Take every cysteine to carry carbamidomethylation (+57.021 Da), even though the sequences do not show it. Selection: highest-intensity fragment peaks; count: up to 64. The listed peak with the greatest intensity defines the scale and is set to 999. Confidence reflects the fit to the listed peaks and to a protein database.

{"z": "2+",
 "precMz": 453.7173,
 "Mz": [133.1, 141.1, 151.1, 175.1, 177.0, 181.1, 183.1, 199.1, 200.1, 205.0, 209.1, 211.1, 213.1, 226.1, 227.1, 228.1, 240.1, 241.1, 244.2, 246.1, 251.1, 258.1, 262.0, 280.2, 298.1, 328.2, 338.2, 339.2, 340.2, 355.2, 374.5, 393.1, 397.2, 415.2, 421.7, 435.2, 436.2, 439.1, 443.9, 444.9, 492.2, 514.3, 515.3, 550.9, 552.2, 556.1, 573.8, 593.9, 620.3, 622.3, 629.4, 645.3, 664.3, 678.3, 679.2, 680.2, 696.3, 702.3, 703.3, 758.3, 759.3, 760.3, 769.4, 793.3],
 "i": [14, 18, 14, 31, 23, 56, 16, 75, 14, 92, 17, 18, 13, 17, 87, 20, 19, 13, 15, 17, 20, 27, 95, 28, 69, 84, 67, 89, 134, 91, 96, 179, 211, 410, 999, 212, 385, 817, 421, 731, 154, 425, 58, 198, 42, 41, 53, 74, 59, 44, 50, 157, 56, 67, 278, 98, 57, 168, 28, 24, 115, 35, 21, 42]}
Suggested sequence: M(ox)GGMVSFR(+6) 99%
Modified residues: oxidation on M1 and a heavy SILAC label on R8 | Calculated monoisotopic mass: 905.4195 Da | Mass error: +0.6 ppm | Backbone bonds with an ion: 7 of 7 | From protein: Acetyl-CoA carboxylase 1 (ACACA, Q13085) | Location: 1233-1240 | Organism: Homo sapiens | Order not fixed by the main ion series: none
Assignments:
177.0	a2
181.1	y1
205.0	b2
262.0	b3
328.2	y2
393.1	b4
397.2	y3-H2O
415.2	y3
444.9	prec-H2O 2+
492.2	b5
514.3	y4
515.3	y4 isotope
645.3	y5
702.3	y6
703.3	y6 isotope
759.3	y7
760.3	y7 isotope

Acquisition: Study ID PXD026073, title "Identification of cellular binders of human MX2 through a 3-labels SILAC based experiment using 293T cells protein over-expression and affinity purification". Species: Homo sapiens. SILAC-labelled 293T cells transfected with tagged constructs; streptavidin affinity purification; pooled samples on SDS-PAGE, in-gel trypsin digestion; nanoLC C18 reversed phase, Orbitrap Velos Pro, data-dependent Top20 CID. Conditions of this sample: strain: 293T; material: cell lysate; extract: streptavidin affinity purification. Proteins were subjected to digestion with trypsin. The experiment used LTQ Orbitrap Velos as its mass spectrometer. Fragments were measured at unit resolution, so match them within 0.5 m/z.